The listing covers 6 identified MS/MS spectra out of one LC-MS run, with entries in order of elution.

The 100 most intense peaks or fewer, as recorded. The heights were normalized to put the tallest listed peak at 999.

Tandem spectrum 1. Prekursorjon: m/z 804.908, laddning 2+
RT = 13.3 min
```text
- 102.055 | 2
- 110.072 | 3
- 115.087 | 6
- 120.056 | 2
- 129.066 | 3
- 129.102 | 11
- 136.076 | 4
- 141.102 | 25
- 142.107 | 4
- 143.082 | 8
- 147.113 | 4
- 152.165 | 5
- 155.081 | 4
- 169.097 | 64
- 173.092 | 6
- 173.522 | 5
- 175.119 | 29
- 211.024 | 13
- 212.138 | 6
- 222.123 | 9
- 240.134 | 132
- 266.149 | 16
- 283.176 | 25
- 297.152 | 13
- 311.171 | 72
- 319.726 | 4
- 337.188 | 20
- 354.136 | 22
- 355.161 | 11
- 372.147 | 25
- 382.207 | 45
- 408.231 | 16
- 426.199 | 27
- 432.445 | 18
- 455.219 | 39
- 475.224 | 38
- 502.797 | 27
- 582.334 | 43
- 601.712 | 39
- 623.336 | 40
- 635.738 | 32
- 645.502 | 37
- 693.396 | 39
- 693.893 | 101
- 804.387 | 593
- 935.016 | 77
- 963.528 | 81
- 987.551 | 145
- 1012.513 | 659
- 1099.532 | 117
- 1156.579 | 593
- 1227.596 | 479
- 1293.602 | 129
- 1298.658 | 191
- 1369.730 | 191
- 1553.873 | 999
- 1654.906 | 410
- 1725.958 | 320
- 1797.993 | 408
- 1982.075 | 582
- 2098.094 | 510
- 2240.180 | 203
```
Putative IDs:
  AAPAAAGSPAAQAVGGADR (fairly confident)
Chemical formula: C66H109N23O24; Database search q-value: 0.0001; Source protein: Phospholipid:diacylglycerol transferase (PDAT1, H6V961)
Peak assignments: 115.087: a2; 143.082: b2; 175.119: y1; 212.138: a3; 222.123: b3-H2O; 240.134: b3; 283.176: a4; 311.171: b4; 382.207: b5; 475.224: y5; 1012.513: y11; 1099.532: y12; 1156.579: y13; 1227.596: y14; 1298.658: y15

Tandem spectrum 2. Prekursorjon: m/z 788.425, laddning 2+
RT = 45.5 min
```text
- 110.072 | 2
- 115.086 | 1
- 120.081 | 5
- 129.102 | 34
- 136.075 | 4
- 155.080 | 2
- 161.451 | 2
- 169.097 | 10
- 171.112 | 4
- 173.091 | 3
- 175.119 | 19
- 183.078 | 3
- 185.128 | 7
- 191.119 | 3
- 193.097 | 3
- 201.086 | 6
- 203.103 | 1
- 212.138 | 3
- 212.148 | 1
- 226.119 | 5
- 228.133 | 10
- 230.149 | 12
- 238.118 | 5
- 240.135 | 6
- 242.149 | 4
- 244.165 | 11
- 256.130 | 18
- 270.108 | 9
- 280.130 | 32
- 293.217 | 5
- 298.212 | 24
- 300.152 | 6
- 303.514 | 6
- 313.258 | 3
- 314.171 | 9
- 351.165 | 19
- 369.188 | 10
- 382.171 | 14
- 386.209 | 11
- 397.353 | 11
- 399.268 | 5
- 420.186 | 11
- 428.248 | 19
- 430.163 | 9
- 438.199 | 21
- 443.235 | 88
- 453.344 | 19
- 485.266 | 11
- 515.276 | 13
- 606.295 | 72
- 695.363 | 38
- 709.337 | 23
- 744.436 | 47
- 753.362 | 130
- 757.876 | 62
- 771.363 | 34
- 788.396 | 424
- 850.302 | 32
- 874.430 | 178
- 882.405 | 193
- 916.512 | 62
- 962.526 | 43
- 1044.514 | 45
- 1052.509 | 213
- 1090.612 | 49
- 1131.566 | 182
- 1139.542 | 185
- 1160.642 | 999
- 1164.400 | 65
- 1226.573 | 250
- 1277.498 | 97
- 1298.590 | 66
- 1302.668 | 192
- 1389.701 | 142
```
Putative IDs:
  LLAFSGLGGSASSPSPK (fairly confident)
Chemical formula: C70H114N18O23; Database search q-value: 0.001; Source protein: Tubulin binding cofactor C domain-containing protein 1 (TBCCd1, C6EWZ9)
Peak assignments: 120.081: imm F; 129.102: y1-H2O; 244.165: y2; 298.212: b3; 314.171: y3-NH3; 428.248: y4; 515.276: y5; 874.430: y10; 1044.514: y12; 1131.566: y13

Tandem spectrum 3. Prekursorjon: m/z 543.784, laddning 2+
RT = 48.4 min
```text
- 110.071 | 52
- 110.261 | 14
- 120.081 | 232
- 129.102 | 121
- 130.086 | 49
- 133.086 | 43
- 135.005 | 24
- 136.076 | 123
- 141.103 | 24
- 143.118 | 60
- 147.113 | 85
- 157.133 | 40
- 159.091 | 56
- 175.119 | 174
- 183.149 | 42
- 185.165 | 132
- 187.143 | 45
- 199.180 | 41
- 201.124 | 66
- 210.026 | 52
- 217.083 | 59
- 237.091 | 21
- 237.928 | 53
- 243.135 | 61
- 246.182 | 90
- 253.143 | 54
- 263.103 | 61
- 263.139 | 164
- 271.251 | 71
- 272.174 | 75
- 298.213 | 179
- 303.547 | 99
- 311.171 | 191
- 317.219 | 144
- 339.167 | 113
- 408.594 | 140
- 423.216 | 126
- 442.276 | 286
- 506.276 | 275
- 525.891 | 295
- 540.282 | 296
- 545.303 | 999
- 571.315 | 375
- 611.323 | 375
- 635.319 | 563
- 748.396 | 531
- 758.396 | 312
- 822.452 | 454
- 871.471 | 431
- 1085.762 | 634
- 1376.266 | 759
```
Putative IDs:
  [Gln->pyro-Glu]-QNILEAM[Oxidation]IR (confident)
Chemical formula: C46H79N13O15S; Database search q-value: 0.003; Source protein: Importin N-terminal domain-containing protein (CHLRE_13g562450v5, A0A2K3CZ13)
Peak assignments: 175.119: y1; 311.171: a3; 339.167: b3; 442.276: y4-CH4SO; 506.276: y4; 635.319: y5; 748.396: y6

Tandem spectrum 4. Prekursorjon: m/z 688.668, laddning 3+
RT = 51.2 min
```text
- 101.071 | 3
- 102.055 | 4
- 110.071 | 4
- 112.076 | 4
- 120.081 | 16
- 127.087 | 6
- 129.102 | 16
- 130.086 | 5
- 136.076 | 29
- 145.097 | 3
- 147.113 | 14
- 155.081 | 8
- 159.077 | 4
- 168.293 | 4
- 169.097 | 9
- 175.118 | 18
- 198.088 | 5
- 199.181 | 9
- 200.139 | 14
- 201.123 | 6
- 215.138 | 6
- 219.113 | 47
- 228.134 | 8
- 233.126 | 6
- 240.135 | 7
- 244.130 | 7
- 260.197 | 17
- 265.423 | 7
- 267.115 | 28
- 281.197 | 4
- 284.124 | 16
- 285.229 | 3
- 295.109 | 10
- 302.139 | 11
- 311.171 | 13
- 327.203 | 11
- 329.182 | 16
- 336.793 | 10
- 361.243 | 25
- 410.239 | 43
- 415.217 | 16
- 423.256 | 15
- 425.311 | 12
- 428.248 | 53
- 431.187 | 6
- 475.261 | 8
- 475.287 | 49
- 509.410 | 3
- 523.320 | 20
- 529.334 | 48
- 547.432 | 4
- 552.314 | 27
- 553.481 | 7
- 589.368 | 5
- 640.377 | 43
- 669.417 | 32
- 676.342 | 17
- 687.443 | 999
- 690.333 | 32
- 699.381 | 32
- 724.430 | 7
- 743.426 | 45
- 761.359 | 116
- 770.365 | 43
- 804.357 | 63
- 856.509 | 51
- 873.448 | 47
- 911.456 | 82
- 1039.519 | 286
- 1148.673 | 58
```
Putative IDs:
  ATEIAGPPQC[Carbamidomethyl]PNEFLTYR (fairly confident)
Chemical formula: C91H138N24O29S; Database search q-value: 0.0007; Source protein: MPN domain-containing protein (CHLRE_01g016050v5, A0A2K3E5Q8)
Peak assignments: 101.071: imm Q; 102.055: imm E; 120.081: imm F; 136.076: imm Y; 145.097: a2; 155.081: b2-H2O; 175.118: y1; 284.124: b3-H2O; 302.139: b3; 415.217: b4; 552.314: y4; 699.381: y5; 761.359: y12^2+; 1039.519: y8

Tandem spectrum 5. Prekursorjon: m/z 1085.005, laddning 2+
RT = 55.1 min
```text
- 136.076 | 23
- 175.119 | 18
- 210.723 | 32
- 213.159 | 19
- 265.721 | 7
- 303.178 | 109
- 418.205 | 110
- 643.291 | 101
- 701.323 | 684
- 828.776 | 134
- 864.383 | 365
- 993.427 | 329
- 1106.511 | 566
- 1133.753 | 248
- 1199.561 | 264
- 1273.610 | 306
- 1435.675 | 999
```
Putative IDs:
  VLYNDETDLLEYPADDGAR (confident)
Chemical formula: C94H141N23O36; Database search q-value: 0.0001; Source protein: Uncharacterized protein (CHLRE_17g722750v5, A8J6H7)
Peak assignments: 136.076: imm Y; 175.119: y1; 213.159: b2; 303.178: y3; 418.205: y4; 701.323: y7; 864.383: y8; 993.427: y9; 1106.511: y10; 1435.675: y13

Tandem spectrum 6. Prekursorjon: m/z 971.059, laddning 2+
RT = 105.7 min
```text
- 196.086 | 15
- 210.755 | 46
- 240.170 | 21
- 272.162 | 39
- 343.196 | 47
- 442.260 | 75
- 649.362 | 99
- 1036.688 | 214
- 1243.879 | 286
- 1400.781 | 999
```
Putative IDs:
  TAVAVVPPLPIFSPELYK (fairly confident)
Chemical formula: C95H149N19O24; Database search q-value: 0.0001; Source protein: DNA-directed RNA polymerase subunit beta C-terminal section (rpoB2, Q8HTL7)
Peak assignments: 272.162: b3; 343.196: b4; 442.260: b5; 649.362: y5; 1400.781: y12

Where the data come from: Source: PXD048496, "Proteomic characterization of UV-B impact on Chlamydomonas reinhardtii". organism=Chlamydomonas reinhardtii. Recorded for this sample: material: cells, membrane-enriched pellet; treatment: control (UV-B blocked); time: 16 h; medium: High Salt Medium. Cleaved with trypsin. Note that the instrument was Q Exactive HF.